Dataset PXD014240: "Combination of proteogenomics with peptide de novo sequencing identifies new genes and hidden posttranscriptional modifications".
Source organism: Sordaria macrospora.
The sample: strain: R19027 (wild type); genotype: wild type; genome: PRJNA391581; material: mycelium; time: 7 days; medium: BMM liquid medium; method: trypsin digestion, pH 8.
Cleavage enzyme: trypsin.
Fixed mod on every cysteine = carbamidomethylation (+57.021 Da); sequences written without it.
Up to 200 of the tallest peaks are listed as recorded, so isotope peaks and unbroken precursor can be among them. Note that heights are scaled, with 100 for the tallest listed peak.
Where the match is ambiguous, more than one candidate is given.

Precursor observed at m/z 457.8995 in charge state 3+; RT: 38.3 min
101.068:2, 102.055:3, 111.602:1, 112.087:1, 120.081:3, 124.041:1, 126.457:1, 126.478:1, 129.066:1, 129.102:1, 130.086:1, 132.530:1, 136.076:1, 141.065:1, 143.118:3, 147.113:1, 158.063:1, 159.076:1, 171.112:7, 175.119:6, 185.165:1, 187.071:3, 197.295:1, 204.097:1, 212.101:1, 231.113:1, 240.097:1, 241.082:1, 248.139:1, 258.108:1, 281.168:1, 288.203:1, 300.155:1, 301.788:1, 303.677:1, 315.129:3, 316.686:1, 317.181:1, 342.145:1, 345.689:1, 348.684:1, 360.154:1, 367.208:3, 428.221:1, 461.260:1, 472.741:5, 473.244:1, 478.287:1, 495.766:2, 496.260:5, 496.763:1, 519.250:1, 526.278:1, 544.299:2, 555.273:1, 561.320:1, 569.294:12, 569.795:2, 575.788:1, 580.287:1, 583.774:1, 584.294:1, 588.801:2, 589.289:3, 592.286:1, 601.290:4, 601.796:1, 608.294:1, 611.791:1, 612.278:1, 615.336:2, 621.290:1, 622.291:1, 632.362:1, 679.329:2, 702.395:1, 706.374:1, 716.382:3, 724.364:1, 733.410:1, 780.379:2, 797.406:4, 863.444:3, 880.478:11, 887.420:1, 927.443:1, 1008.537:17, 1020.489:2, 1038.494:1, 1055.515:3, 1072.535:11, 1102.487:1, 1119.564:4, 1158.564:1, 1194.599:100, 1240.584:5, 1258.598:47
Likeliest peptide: IGEQFTAM[Oxidation]FRR (prob. 99%)
Mass error: +0.1 ppm
Observed mass: 1370.677 Da
Order not shown by the fragments: A7-M8, F9-R10
Identified fragments: 175.119 = y1 +R, 478.287 = y3 +FR, 348.684 = y5²⁺ +AM[Oxidation], 797.406 = y6 +T, 472.741 = y7²⁺ +F, 1072.535 = y8 +Q, 601.290 = y9²⁺ +E, 1258.598 = y10 +G, 171.112 = b2 +IG, 300.155 = b3 +E, 461.260 = y3-NH3, 608.294 = y4-NH3, 632.362 = y5-CH4SO, 679.329 = y5-NH3, 316.686 = y5-CH4SO²⁺, 733.410 = y6-CH4SO, 780.379 = y6-NH3, 880.478 = y7-CH4SO, 927.443 = y7-NH3, 1008.537 = y8-CH4SO, 1055.515 = y8-NH3, 569.294 = y9-CH4SO²⁺, 592.286 = y9-H2O²⁺, 1194.599 = y10-CH4SO, 1240.584 = y10-H2O, 621.290 = y10-NH3²⁺, 143.118 = a2, 315.129 = int GEQ, 102.055 = Imm-E, 112.087 = Imm-R-NH3, 120.081 = Imm-F, 473.244 = y7²⁺ M+1, 569.795 = y9-CH4SO²⁺ M+1, 601.796 = y9²⁺ M+1